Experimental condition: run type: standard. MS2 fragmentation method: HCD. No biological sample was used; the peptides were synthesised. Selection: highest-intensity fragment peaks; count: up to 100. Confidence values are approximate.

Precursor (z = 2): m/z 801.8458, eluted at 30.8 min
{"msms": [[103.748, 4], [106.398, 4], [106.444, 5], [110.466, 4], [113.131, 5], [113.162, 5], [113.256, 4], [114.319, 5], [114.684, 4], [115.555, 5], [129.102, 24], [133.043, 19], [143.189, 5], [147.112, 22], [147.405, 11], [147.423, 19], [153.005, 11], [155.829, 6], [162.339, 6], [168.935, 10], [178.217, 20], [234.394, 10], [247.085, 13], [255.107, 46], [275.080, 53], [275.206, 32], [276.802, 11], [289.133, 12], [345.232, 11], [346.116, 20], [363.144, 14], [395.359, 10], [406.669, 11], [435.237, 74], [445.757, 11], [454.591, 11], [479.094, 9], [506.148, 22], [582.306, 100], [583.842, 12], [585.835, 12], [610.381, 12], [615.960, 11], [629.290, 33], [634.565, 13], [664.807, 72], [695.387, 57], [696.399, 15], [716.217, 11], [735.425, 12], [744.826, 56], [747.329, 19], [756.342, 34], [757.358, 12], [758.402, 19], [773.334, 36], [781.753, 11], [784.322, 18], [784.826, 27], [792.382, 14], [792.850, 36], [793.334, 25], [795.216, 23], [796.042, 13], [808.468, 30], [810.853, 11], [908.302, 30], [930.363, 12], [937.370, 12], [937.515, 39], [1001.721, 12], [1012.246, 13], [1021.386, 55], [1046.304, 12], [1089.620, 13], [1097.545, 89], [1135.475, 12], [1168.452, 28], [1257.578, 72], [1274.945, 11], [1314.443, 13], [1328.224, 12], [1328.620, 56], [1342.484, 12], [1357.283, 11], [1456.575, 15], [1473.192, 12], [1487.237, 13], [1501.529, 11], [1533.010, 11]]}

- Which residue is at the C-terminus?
  Lysine, i.e. K.

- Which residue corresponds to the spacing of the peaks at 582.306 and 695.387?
  Spacing 113.081 -> leucine or isoleucine (L/I), residue mass 113.084.

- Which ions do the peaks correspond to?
  582.31 y4, 1097.55 y8, 435.24 y3, 664.81 y10 2+, 1257.58 y9, 695.39 y5, 744.83 y11 2+, 1328.62 y10, 1021.39 b9, 275.08 b3, 937.52 y7, 773.33 y12 2+, 629.29 y9 2+, 275.21 y2, 808.47 y6, 908.30 b8, 1168.45 b10, 793.33 precursor-NH3 2+, 129.10 y1-H2O, 795.22 b7, 147.11 y1, 506.15 b5, 346.12 b4, 133.04 immonium C(cam), 1456.58 b12, 247.09 a3, 289.13 internal C[Carbamidomethyl]K

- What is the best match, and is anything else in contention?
  GGC[Carbamidomethyl]AC[Carbamidomethyl]C[Carbamidomethyl]ELLFC[Carbamidomethyl]KK (prob. 99%)

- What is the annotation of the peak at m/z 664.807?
  The identity of the m/z 664.807 peak is y10 2+: the last 10 residues (ACCELLFCKK), charge 2+.

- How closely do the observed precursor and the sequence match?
  Using the theoretical m/z of 801.8484, one obtains an error of -3.3 ppm.

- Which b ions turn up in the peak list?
  b3, b4, b5, b7, b8, b9, b10 and b12.